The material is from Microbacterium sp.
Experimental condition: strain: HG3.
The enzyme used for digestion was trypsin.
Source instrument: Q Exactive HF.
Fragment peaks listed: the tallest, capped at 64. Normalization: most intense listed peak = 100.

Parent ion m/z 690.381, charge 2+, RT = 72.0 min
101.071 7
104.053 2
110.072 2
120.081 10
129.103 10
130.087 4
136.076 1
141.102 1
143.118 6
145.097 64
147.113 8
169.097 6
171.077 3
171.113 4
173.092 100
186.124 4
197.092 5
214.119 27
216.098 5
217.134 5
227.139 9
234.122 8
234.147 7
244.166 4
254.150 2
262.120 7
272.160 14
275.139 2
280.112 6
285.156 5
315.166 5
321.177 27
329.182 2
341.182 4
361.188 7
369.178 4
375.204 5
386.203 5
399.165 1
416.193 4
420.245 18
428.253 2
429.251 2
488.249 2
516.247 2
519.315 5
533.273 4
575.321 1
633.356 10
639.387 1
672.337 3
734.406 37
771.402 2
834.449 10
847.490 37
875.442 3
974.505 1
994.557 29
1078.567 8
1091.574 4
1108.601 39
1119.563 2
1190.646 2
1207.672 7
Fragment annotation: b2 (173.092); a2 (145.097); y10 (1108.601); y8 (847.490); y7 (734.406); y9 (994.557); internal VN (214.119); y3 (321.177); y4 (420.245); b3 (272.160); y1-H2O (129.103); Imm-F (120.081); y6 (633.356); y1 (147.113); internal NF-CO (234.122); internal VNF (361.188); y2 (234.147); y11 (1207.672); internal NF (262.120); internal AV-CO (143.118); b4 (386.203); y5 (519.315); internal NFL (375.204); internal TNV (315.166); internal AVN (285.156); internal TN (216.098); internal VN-CO (186.124); internal AV (171.113); y10-NH3 (1091.574); b5 (533.273); b4-NH3 (369.178); y1-NH3 (130.087); a3 (244.166); y11-NH3 (1190.646); internal LTNV (428.253); b5-NH3 (516.247); internal LTN (329.182); b3-H2O (254.150)
Sequences that fit:
1. TAVNFLTNVVSSK - 99%
Modifications: none; Molecular formula: C61H102N16O20; Monoisotopic mass: 1378.7456 Da; Bonds covered: 11 of 12; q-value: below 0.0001; From protein: Large ribosomal subunit protein uL4 (rplD, A0A4Y4B138); Precursor neutral mass: 1378.747 Da; Order not fixed by the main ion series: T1-A2